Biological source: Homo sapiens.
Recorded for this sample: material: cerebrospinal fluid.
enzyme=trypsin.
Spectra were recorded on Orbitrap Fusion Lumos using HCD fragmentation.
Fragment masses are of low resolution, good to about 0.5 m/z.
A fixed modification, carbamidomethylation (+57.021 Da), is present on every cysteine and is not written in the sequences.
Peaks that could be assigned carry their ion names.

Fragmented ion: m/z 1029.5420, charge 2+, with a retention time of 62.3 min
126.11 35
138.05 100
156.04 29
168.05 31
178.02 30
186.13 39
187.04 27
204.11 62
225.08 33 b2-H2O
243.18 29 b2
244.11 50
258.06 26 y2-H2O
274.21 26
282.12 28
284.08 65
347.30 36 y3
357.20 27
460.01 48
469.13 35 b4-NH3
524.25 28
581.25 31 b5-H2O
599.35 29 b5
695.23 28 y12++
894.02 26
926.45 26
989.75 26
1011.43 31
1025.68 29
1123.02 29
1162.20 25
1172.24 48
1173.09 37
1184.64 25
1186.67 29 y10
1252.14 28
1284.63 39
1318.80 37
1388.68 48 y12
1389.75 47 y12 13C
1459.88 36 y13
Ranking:
1. ELENLAAMDLELQKIAEK: 90%
Elemental formula: C89H152N22O31S; Theoretical neutral mass: 2057.0715 Da; Intensity explained: 28%; Bond coverage: 5 of 17; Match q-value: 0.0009; Source protein: Secretogranin-1 (CHGB, P05060); Protein's organism: Homo sapiens; Order not shown by the fragments: E1-L2, E3-L5, A7-M8, D9-I15, A16-K18